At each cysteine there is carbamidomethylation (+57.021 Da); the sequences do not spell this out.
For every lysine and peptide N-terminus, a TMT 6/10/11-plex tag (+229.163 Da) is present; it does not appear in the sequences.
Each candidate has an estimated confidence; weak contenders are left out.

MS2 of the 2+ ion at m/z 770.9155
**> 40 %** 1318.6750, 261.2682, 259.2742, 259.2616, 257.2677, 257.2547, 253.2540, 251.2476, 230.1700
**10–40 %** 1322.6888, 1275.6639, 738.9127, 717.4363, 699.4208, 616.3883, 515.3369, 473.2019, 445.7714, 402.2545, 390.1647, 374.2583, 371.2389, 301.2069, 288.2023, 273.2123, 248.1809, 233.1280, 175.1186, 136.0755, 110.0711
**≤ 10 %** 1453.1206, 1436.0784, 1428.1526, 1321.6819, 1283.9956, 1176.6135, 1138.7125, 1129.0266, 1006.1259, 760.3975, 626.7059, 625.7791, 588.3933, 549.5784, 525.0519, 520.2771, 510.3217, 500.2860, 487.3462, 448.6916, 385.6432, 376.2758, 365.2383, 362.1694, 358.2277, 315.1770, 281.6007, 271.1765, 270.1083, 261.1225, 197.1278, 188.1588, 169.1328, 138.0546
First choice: ATLTTPYEM(ox)IR, probability 0.99
Mods: oxidation on M9; Molecular formula: C65[13C]4H114N15[15N]O21S; Calculated mass: 1539.8170 Da; Error: -0.3 ppm; Share of listed intensity explained: 28%; Backbone bonds with an ion: 7 of 10; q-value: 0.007; Source protein: VWFD domain-containing protein (MGAL_10B092382A, A0A8B6HNF8); Protein positions: 407-417; Neutral mass: 1539.816 Da; Order taken from the database: P6-M9
Peak labels: 136.0755 Imm-Y, 175.1186 y1, 230.1700 whole tag, 271.1765 y2-NH3, 273.2123 a1, 288.2023 y2, 301.2069 b1, 371.2389 y3-CH4SO, 374.2583 a2, 402.2545 b2, 487.3462 a3, 500.2860 y4-CH4SO, 515.3369 b3, 588.3933 a4, 616.3883 b4, 699.4208 b5-H2O, 717.4363 b5, 738.9127 precursor-CH4SO^2, 760.3975 y6-CH4SO

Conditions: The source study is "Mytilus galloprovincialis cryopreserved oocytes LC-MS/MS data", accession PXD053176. The biological material was derived from Mytilus galloprovincialis. Sample conditions: material: oocytes; multiplexed conditions: seawater control, DMSO 1.5 M, ethylene glycol 1.5 M, each cryoprotectant with flash freezing or monitored slow freezing; fraction: 8. Peptides were produced with trypsin as the protease. The data come from LTQ Orbitrap Elite.